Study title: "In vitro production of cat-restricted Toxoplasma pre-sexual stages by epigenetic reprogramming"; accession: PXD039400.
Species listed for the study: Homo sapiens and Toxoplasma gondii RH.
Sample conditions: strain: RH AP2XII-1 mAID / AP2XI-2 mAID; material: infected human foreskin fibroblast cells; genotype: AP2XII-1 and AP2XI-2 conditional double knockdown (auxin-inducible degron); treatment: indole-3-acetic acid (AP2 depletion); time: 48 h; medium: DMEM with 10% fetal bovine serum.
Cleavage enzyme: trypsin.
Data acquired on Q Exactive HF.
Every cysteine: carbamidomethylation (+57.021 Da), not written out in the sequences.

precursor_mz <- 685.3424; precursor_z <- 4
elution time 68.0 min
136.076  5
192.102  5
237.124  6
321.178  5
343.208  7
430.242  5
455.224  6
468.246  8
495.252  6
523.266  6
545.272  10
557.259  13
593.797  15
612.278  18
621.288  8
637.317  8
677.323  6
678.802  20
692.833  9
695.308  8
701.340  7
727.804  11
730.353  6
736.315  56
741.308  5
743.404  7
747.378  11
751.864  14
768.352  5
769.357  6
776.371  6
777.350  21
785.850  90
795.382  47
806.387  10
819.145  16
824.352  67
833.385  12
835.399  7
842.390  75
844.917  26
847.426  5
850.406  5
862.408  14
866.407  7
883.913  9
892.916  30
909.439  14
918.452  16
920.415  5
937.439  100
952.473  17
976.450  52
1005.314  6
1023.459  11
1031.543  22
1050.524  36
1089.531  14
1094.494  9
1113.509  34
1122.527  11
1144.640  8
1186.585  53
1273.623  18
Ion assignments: 937.439 is b9 | 824.352 is b8 | 1186.585 is y10 | 795.382 is y14(2+) | 1050.524 is b10 | 844.917 is y15(2+) | 1273.623 is y11 | 952.473 is y8 | 593.797 is y10(2+) | 909.439 is a9 | 1089.531 is y9 | 751.864 is y13(2+) | 545.272 is y9(2+) | 692.833 is y12-NH3(2+) | 637.317 is y11(2+) | 468.246 is y4 | 695.308 is b7 | 701.340 is y12(2+) | 523.266 is b5 | 920.415 is b9-NH3 | 321.178 is y3
Potential peptides:
#1 TVNAHGDEIIVSTQSPHEQQVFSSK, confident, 99%
PTMs: none; Theoretical neutral mass: 2737.3307 Da; Share of listed intensity explained: 41%; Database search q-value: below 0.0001; Source protein: Pre-mRNA processing splicing factor PRP8 (BN1205_023800, B6KJP5); Precursor neutral mass: 2737.340 Da; Order taken from the database: T1-H5, G6-D7, E18-V21, S23-K25